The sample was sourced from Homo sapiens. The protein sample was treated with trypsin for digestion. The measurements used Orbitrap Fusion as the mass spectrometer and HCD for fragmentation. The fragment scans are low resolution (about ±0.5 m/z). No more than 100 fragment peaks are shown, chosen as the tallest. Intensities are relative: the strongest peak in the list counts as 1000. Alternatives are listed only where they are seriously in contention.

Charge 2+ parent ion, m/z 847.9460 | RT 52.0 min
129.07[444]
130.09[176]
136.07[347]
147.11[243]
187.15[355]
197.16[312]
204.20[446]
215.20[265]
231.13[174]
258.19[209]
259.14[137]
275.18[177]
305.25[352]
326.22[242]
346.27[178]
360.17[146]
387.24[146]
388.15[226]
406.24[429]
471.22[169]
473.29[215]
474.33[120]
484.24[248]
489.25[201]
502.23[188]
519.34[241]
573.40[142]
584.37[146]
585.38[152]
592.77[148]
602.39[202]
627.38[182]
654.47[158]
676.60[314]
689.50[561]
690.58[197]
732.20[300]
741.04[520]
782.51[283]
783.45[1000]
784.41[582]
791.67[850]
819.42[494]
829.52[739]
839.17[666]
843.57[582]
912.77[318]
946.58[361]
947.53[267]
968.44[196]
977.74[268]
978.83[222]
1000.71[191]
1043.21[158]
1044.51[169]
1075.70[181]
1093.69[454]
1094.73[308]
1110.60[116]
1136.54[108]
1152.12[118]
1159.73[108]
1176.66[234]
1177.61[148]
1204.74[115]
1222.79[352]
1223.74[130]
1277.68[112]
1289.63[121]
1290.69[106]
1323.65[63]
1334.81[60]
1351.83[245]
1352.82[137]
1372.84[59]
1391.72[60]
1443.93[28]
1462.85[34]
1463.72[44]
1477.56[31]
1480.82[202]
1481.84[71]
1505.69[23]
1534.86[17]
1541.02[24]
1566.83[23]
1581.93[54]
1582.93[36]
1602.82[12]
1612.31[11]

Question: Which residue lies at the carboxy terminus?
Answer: Lysine, written K.

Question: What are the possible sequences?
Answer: ITEEEFEKGLLTTGK
Assignment confidence: near certain
Could also be: none

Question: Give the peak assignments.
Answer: 147.11 y1; 204.20 y2; 305.25 y3; 406.24 y4; 519.34 y5; 689.50 y7; 946.58 y9; 1093.69 y10; 1222.79 y11; 1351.83 y12; 676.60 y12++; 1480.82 y13; 741.04 y13++; 1581.93 y14; 791.67 y14++; 215.20 b2; 473.29 b4; 602.39 b5; 1176.66 b10; 1289.63 b11; 129.07 y1-H2O; 1075.70 y10-H2O; 1204.74 y11-H2O; 1334.81 y12-NH3; 1462.85 y13-H2O; 197.16 b2-H2O; 326.22 b3-H2O; 584.37 b5-H2O; 1372.84 b12-H2O; 187.15 a2; 839.17 parent-H2O++; 690.58 y7 isotope; 947.53 y9 isotope; 1094.73 y10 isotope; 1177.61 b10 isotope; 1223.74 y11 isotope; 1290.69 b11 isotope; 1352.82 y12 isotope; 1481.84 y13 isotope; 1582.93 y14 isotope

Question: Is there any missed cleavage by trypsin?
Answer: Count: 1. Location: after K8.

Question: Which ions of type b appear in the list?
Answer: b2, b4, b5, b10 and b11.

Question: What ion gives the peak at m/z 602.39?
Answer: m/z: 602.39 | Ion: b5 | Description: the first 5 residues (ITEEE), charge 1+

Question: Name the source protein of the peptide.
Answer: ATP-dependent RNA helicase DDX55 (DDX55, Q8NHQ9), residues 569 to 583.